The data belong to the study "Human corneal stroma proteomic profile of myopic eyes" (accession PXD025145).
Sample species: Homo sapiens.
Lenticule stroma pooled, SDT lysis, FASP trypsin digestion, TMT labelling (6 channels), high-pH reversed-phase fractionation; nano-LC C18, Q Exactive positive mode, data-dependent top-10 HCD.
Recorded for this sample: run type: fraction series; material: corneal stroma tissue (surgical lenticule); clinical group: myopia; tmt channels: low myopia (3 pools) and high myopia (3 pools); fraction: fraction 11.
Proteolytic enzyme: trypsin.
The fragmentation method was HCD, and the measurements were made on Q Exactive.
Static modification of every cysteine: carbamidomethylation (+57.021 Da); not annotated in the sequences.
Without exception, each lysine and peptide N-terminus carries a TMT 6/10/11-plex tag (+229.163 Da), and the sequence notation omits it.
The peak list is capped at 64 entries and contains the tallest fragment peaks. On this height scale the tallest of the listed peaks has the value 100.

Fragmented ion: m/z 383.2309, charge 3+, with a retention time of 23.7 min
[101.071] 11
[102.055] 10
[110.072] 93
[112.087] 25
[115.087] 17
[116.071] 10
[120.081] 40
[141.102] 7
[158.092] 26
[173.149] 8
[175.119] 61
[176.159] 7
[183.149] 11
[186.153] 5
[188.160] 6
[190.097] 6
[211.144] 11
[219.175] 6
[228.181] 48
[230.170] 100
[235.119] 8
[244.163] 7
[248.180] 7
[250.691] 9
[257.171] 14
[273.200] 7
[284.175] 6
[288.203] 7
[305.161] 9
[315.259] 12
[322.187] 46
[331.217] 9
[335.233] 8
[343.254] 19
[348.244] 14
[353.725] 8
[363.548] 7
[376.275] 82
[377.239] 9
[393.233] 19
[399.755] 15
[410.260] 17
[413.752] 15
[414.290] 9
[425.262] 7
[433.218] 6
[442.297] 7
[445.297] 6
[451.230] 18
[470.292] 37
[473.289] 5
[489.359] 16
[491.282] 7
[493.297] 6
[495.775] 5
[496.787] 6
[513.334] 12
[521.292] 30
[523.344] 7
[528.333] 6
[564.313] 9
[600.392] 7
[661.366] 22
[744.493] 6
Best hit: TRPLQ(deam)FR
Match confidence: almost certain
Modified residues: deamidation on Q5; Precursor mass error: -0.3 ppm; Explained intensity: 40%; Bonds covered: 6 of 6; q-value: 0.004; Observed mass: 1146.671 Da; Order not fixed by the main ion series: none
Marked peaks: imm(R-NH3) (112.087), imm(F) (120.081), y1-NH3+ (158.092), y1+ (175.119), cleaved tag (230.170), b2++ (244.163), b3-NH3++ (284.175), y2-NH3+ (305.161), y2+ (322.187), b1+ (331.217), b5++ (413.752), y3-H2O+ (433.218), y3+ (451.230), b2-NH3+ (470.292), y4+ (564.313), y5+ (661.366)